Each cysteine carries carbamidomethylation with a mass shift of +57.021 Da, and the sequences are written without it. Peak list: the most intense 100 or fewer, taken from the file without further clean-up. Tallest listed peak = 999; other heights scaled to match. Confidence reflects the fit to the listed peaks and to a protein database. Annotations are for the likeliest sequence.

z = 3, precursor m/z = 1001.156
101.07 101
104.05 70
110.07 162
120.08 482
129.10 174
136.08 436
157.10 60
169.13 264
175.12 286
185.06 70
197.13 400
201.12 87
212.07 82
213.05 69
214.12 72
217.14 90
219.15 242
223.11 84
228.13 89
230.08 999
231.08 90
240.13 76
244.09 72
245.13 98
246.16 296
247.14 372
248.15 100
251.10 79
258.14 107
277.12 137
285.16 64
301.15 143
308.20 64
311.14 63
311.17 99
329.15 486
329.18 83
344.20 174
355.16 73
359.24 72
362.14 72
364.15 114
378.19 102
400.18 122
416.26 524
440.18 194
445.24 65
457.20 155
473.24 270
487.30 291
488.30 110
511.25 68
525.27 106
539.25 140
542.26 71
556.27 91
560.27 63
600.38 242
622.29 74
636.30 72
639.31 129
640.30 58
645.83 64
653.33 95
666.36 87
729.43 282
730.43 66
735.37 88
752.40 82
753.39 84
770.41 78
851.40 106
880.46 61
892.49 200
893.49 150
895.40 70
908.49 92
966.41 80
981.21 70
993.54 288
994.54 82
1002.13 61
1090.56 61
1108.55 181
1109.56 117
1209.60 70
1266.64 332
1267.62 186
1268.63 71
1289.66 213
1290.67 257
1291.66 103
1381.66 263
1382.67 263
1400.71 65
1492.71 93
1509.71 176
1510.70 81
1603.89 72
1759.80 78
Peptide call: no reliable match
Precursor neutral mass: 3000.446 Da

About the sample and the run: Proteolysis was carried out with trypsin. Recorded with HCD fragmentation (instrument: Q Exactive Plus).